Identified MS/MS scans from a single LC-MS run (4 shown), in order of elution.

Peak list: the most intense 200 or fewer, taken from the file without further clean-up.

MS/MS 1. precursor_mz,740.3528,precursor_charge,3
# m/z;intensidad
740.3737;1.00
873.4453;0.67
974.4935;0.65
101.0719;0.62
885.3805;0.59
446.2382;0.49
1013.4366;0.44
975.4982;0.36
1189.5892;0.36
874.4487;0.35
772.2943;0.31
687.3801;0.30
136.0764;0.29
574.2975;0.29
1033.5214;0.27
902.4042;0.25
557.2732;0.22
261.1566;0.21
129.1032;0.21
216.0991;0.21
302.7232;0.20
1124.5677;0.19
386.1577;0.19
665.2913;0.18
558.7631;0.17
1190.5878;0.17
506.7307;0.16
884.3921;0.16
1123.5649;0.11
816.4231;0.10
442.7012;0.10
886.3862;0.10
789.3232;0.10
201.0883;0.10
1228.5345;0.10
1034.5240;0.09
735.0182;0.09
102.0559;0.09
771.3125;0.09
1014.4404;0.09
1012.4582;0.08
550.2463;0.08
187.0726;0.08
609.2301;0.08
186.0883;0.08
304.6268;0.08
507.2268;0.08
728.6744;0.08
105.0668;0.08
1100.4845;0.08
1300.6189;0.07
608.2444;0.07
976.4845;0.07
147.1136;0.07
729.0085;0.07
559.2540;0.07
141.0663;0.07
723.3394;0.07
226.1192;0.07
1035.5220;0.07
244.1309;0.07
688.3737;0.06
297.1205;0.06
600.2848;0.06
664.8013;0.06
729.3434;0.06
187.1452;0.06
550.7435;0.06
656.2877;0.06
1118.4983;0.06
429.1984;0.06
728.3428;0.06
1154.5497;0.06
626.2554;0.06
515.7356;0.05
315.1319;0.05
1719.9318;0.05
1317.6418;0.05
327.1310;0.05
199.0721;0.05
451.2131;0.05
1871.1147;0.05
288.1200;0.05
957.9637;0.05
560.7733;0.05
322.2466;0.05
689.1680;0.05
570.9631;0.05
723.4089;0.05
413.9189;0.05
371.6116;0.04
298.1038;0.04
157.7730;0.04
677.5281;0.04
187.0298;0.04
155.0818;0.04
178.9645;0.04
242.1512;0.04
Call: QGQ(+0.98)SSHYIQSQTGEIQGQNK
Posterior probability: 99%
Identified fragments: 873.4453 -> y(8), 974.4935 -> y(9), 101.0719 -> a(1), 885.3805 -> b(8)-NH3, 446.2382 -> y(4), 1013.4366 -> b(9)-NH3, 975.4982 -> y(9) iso1, 1189.5892 -> y(11), 874.4487 -> y(8) iso1, 772.2943 -> b(7)-NH3, 687.3801 -> y(6), 136.0764 -> imm(Y), 574.2975 -> y(5), 902.4042 -> b(8), 557.2732 -> y(5)-NH3, 261.1566 -> y(2), 129.1032 -> y(1)-H2O, 216.0991 -> int QS, 386.1577 -> b(7)-H2O++, 665.2913 -> b(12)-NH3++, 1190.5878 -> y(11) iso1, 506.7307 -> b(9)-H2O++, 884.3921 -> b(8)-H2O, 816.4231 -> y(7), 442.7012 -> b(8)-H2O++, 886.3862 -> b(8)-NH3 iso1, 789.3232 -> b(7), 1228.5345 -> b(11)-NH3, 102.0559 -> imm(E), 771.3125 -> b(7)-H2O, 1014.4404 -> b(9)-NH3 iso1, 1012.4582 -> b(9)-H2O, 550.2463 -> b(10)-H2O++, 187.0726 -> int GQ(+0.98), 609.2301 -> b(6)-NH3, 186.0883 -> b(2), 304.6268 -> b(6)-H2O++, 1300.6189 -> y(12)-NH3, 608.2444 -> b(6)-H2O, 147.1136 -> y(1), 559.2540 -> b(10)++, 244.1309 -> y(2)-NH3, 297.1205 -> b(3)-H2O, 664.8013 -> b(12)-H2O++, 550.7435 -> b(10)-H2O++ iso1, 626.2554 -> b(6), 515.7356 -> b(9)++, 315.1319 -> b(3), 1317.6418 -> y(12), 288.1200 -> int TGE, 298.1038 -> b(3)-NH3, 242.1512 -> int IQ

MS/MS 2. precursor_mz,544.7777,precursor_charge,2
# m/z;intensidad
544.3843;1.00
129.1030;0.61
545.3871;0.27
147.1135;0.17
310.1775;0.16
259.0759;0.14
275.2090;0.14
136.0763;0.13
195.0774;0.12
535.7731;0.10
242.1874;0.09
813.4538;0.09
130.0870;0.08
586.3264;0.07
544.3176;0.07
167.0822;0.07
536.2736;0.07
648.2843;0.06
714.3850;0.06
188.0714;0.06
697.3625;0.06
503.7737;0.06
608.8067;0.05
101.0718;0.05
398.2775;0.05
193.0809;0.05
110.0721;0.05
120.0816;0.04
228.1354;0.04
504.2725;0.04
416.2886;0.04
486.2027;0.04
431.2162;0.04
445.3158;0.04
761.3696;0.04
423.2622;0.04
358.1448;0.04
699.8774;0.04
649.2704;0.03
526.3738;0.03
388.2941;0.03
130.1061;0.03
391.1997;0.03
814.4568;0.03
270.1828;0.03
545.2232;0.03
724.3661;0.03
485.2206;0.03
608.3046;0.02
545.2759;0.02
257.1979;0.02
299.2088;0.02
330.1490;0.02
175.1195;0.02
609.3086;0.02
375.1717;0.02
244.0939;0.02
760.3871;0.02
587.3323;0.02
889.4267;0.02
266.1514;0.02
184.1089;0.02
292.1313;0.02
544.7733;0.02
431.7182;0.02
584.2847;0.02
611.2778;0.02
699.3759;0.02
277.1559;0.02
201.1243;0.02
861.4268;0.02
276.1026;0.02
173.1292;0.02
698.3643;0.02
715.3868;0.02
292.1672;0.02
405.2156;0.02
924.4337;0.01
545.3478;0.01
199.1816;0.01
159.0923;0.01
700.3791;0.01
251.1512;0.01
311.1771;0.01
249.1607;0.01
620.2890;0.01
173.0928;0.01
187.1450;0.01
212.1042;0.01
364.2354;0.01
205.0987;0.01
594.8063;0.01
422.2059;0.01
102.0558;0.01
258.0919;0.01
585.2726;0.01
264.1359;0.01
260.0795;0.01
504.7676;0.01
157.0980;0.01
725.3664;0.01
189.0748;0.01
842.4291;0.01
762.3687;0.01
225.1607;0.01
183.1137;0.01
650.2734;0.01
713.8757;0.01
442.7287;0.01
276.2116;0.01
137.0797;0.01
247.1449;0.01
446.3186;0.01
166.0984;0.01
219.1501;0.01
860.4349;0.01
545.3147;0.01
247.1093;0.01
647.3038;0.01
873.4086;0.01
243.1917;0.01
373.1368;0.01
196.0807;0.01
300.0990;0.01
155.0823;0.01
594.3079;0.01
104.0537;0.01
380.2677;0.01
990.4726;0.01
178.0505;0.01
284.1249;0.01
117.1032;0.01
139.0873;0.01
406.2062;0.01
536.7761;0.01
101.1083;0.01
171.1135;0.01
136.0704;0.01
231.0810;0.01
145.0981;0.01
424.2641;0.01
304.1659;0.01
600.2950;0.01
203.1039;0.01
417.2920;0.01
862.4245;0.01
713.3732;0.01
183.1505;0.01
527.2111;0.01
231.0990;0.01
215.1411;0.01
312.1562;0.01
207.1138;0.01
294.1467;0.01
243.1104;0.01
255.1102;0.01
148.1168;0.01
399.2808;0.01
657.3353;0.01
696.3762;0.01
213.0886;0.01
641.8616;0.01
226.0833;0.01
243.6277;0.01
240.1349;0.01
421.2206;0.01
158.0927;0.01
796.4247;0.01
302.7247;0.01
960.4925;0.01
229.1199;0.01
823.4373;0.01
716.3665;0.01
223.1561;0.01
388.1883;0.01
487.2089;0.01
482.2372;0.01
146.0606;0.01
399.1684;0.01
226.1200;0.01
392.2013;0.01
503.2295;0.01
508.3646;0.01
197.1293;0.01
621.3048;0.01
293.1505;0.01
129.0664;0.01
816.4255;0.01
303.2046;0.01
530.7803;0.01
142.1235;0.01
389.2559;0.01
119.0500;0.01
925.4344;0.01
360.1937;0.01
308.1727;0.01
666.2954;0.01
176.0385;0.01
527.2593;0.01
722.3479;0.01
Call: QM(+15.99)VQYIYK
Posterior probability: 99%
Identified fragments: 129.1030 -> y(1)-H2O, 147.1135 -> y(1), 310.1775 -> y(2), 259.0759 -> b(2)-NH3, 136.0763 -> imm(Y), 535.7731 -> precursor-H2O++, 813.4538 -> y(6), 130.0870 -> y(1)-NH3, 586.3264 -> y(4), 536.2736 -> precursor-H2O++ iso1, 648.2843 -> b(5)-H2O, 714.3850 -> y(5), 697.3625 -> y(5)-NH3, 101.0718 -> a(1), 486.2027 -> b(4)-NH3, 761.3696 -> b(6)-H2O, 423.2622 -> y(3), 358.1448 -> b(3)-NH3, 649.2704 -> b(5)-NH3, 130.1061 -> y(1)-H2O iso1, 391.1997 -> int VQY, 814.4568 -> y(6) iso1, 485.2206 -> b(4)-H2O, 375.1717 -> b(3), 587.3323 -> y(4) iso1, 276.1026 -> b(2), 698.3643 -> y(5)-NH3 iso1, 715.3868 -> y(5) iso1, 292.1672 -> y(2)-H2O, 405.2156 -> int QYI, 924.4337 -> b(7)-H2O, 212.1042 -> b(2)-CH4SO, 258.0919 -> b(2)-H2O, 260.0795 -> b(2)-NH3 iso1, 762.3687 -> b(6)-H2O iso1, 650.2734 -> b(5)-NH3 iso1, 137.0797 -> imm(Y) iso1, 104.0537 -> imm(M), 536.7761 -> precursor-H2O++ iso2, 101.1083 -> imm(K), 424.2641 -> y(3) iso1, 148.1168 -> y(1) iso1, 796.4247 -> y(6)-NH3, 960.4925 -> y(7), 487.2089 -> b(4)-NH3 iso1, 392.2013 -> int VQY iso1, 503.2295 -> b(4), 293.1505 -> y(2)-NH3, 925.4344 -> b(7)-H2O iso1, 666.2954 -> b(5)

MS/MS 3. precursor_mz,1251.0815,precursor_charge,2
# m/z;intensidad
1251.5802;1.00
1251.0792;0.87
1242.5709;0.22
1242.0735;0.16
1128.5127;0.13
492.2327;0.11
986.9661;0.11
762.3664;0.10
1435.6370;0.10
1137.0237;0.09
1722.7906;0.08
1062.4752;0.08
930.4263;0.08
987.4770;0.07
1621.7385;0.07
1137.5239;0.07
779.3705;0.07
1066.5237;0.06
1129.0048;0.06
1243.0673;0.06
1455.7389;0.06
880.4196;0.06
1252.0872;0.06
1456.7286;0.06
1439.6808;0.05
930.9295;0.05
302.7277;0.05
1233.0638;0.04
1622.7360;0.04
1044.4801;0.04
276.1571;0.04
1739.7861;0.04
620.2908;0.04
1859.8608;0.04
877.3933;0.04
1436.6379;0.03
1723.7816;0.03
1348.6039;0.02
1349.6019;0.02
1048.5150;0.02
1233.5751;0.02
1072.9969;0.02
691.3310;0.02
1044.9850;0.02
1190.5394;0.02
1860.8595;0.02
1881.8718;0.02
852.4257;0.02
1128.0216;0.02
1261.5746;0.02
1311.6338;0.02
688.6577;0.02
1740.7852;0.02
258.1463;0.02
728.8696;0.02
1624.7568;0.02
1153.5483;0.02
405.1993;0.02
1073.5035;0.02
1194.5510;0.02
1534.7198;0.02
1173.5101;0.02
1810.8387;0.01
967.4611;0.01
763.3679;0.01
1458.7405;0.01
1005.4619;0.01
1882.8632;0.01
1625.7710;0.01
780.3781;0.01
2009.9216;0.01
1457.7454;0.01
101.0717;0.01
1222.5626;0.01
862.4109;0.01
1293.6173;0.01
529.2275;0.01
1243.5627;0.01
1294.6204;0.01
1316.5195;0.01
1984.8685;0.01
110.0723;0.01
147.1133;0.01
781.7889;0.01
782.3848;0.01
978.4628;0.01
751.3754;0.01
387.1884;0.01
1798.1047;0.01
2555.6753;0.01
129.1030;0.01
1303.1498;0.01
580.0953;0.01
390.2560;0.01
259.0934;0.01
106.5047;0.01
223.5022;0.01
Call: LDQGN(+0.98)LHTSVSSAQGQDAAQSEEK
Posterior probability: 99%
Identified fragments: 1251.5802 -> precursor++ iso1, 1251.0792 -> precursor++, 1242.5709 -> precursor-H2O++ iso1, 1242.0735 -> precursor-H2O++, 1128.5127 -> y(22)-NH3++, 492.2327 -> y(4), 986.9661 -> y(19)++, 762.3664 -> y(7), 1435.6370 -> y(14), 1137.0237 -> y(22)++, 1722.7906 -> y(17), 1062.4752 -> y(10), 930.4263 -> y(18)++, 1621.7385 -> y(16), 1137.5239 -> y(22)++ iso1, 779.3705 -> b(7), 1066.5237 -> b(10), 1129.0048 -> y(22)-NH3++ iso1, 1243.0673 -> precursor-H2O++ iso2, 880.4196 -> b(8), 1252.0872 -> precursor++ iso2, 1439.6808 -> b(14), 930.9295 -> y(18)++ iso1, 1622.7360 -> y(16) iso1, 1044.4801 -> y(20)++, 276.1571 -> y(2), 1739.7861 -> b(17), 620.2908 -> y(5), 1859.8608 -> y(18), 877.3933 -> y(8), 1436.6379 -> y(14) iso1, 1723.7816 -> y(17) iso1, 1348.6039 -> y(13), 1349.6019 -> y(13) iso1, 1048.5150 -> b(10)-H2O, 1072.9969 -> y(21)++, 691.3310 -> y(6), 1044.9850 -> y(20)++ iso1, 1190.5394 -> y(11), 1860.8595 -> y(18) iso1, 1881.8718 -> b(19), 852.4257 -> a(8), 1128.0216 -> y(22)-H2O++, 1261.5746 -> y(12), 1311.6338 -> b(13), 1740.7852 -> b(17) iso1, 258.1463 -> y(2)-H2O, 1624.7568 -> b(16), 1153.5483 -> b(11), 405.1993 -> y(3), 1073.5035 -> y(21)++ iso1, 1194.5510 -> y(23)++, 1534.7198 -> y(15), 1173.5101 -> y(11)-NH3, 1810.8387 -> b(18), 967.4611 -> b(9), 763.3679 -> y(7) iso1, 1005.4619 -> y(9), 1882.8632 -> b(19) iso1, 1625.7710 -> b(16) iso1, 780.3781 -> b(7) iso1, 2009.9216 -> b(20), 101.0717 -> imm(Q), 1222.5626 -> b(12)-H2O, 862.4109 -> b(8)-H2O, 1293.6173 -> b(13)-H2O, 529.2275 -> b(5), 1243.5627 -> precursor-H2O++ iso3, 1294.6204 -> b(13)-H2O iso1, 110.0723 -> imm(H), 147.1133 -> y(1), 978.4628 -> y(19)-NH3++, 751.3754 -> a(7), 387.1884 -> y(3)-H2O, 129.1030 -> y(1)-H2O, 259.0934 -> int EE

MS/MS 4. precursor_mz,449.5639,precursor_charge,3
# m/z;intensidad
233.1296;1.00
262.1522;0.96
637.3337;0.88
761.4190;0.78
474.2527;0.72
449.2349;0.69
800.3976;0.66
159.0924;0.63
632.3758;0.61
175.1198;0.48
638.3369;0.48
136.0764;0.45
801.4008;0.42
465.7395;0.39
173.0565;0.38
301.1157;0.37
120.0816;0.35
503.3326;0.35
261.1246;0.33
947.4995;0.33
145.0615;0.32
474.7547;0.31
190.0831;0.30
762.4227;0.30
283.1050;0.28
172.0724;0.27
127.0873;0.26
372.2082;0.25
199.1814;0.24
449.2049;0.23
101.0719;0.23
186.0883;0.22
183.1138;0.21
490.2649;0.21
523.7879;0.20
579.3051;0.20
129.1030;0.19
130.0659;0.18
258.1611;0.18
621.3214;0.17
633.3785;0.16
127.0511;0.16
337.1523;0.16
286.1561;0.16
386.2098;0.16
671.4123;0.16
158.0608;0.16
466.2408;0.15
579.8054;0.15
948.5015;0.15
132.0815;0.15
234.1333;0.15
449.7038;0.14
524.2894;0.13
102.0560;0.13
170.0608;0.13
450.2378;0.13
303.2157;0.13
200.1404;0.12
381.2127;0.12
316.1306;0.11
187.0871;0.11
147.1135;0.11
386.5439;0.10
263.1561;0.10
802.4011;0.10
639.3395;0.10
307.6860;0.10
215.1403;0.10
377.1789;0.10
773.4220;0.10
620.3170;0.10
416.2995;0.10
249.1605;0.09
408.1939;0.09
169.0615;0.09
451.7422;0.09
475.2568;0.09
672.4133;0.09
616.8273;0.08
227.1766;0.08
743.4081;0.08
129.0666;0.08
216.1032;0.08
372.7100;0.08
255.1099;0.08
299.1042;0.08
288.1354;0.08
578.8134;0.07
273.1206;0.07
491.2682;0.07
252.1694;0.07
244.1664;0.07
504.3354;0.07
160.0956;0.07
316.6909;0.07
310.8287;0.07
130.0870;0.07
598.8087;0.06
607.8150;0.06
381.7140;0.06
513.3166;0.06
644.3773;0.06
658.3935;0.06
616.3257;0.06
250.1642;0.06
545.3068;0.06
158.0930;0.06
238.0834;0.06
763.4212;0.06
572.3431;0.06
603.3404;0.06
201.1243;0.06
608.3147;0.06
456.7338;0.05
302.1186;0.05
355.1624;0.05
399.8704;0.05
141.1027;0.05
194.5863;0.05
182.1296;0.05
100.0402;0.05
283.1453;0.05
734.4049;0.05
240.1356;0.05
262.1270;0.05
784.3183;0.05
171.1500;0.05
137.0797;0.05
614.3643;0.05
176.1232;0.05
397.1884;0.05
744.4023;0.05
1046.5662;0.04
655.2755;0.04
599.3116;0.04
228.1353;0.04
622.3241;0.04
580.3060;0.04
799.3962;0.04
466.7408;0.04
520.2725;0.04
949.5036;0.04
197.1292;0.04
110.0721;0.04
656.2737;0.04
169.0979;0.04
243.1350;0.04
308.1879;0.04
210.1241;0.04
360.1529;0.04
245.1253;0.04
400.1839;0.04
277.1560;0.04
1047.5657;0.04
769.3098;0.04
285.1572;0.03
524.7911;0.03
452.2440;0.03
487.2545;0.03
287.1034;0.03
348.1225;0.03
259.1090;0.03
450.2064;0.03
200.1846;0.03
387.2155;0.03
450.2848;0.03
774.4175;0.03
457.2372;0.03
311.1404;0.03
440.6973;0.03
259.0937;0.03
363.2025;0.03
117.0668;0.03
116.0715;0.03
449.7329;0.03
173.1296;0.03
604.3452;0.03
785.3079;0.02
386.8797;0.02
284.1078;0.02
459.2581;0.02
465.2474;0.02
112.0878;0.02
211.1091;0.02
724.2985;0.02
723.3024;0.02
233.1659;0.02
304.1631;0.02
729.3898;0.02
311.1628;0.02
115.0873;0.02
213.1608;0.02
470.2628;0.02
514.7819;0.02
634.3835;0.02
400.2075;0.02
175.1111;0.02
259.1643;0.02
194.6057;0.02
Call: N(+0.98)GQVWEESLKR
Posterior probability: 95%
Alternative assignments: NGQ(+0.98)VWEESLKR (prob. 5%)
Identified fragments for the first candidate: 761.4190 -> y(6), 474.2527 -> y(7)++, 159.0924 -> imm(W), 632.3758 -> y(5), 175.1198 -> y(1), 465.7395 -> y(7)-NH3++, 173.0565 -> b(2), 301.1157 -> b(3), 503.3326 -> y(4), 947.4995 -> y(7), 145.0615 -> a(2), 474.7547 -> y(7)++ iso1, 762.4227 -> y(6) iso1, 283.1050 -> b(3)-H2O, 372.2082 -> y(6)-H2O++, 101.0719 -> imm(Q), 523.7879 -> y(8)++, 579.3051 -> y(9)-NH3++, 633.3785 -> y(5) iso1, 466.2408 -> y(7)-NH3++ iso1, 579.8054 -> y(9)-NH3++ iso1, 948.5015 -> y(7) iso1, 524.2894 -> y(8)++ iso1, 102.0560 -> imm(E), 303.2157 -> y(2), 200.1404 -> y(3)-NH3++, 381.2127 -> y(6)++, 307.6860 -> y(5)-H2O++, 416.2995 -> y(3), 475.2568 -> y(7)++ iso2, 616.8273 -> y(10)++ iso1, 743.4081 -> y(6)-H2O, 372.7100 -> y(6)-H2O++ iso1, 578.8134 -> y(9)-H2O++, 273.1206 -> a(3), 252.1694 -> y(4)++, 504.3354 -> y(4) iso1, 160.0956 -> imm(W) iso1, 316.6909 -> y(5)++, 607.8150 -> y(10)-NH3++, 381.7140 -> y(6)++ iso1, 616.3257 -> y(10)++, 158.0930 -> y(1)-NH3, 763.4212 -> y(6) iso2, 608.3147 -> y(10)-NH3++ iso1, 302.1186 -> b(3) iso1, 614.3643 -> y(5)-H2O, 176.1232 -> y(1) iso1, 1046.5662 -> y(8), 580.3060 -> y(9)-NH3++ iso2, 466.7408 -> y(7)-NH3++ iso2, 949.5036 -> y(7) iso2, 308.1879 -> y(5)-H2O++ iso1, 400.1839 -> b(4), 1047.5657 -> y(8) iso1, 285.1572 -> int GQV, 524.7911 -> y(8)++ iso2, 284.1078 -> b(3)-H2O iso1, 465.2474 -> y(7)-H2O++, 112.0878 -> imm(R-NH3), 514.7819 -> y(8)-H2O++, 634.3835 -> y(5) iso2

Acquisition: Origin (species): Homo sapiens. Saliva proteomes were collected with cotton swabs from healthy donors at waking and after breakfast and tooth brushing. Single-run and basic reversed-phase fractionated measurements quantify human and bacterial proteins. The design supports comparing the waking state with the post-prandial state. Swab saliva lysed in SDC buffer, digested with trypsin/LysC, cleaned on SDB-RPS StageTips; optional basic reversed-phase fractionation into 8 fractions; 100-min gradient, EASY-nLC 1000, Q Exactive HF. Experimental condition: material: saliva; clinical group: healthy. Proteolysis: trypsin. Fragmentation by HCD.